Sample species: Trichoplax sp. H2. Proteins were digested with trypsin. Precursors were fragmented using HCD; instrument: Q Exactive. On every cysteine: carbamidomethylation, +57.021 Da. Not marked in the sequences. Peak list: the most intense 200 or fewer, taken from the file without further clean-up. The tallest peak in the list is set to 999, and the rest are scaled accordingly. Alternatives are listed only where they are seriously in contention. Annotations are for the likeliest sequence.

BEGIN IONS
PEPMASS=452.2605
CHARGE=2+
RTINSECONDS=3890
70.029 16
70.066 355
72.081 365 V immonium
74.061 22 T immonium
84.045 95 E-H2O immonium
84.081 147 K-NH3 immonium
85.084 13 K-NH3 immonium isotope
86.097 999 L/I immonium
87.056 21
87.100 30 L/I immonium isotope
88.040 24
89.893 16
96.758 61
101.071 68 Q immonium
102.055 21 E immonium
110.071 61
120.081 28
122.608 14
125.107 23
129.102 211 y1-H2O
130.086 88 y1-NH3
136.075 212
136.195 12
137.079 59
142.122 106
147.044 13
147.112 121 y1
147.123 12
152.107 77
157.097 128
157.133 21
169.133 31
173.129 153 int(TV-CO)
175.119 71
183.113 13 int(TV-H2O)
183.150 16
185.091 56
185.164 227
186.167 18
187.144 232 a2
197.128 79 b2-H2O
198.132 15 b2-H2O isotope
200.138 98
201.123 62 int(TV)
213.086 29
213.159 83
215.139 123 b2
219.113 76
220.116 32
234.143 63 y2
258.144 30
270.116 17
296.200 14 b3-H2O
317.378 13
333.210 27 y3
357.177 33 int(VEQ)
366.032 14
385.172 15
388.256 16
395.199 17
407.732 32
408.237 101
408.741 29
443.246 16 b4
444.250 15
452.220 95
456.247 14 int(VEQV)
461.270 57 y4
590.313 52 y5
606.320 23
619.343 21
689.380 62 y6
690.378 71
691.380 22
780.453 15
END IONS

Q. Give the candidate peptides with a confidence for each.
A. LTVEQVSK 99%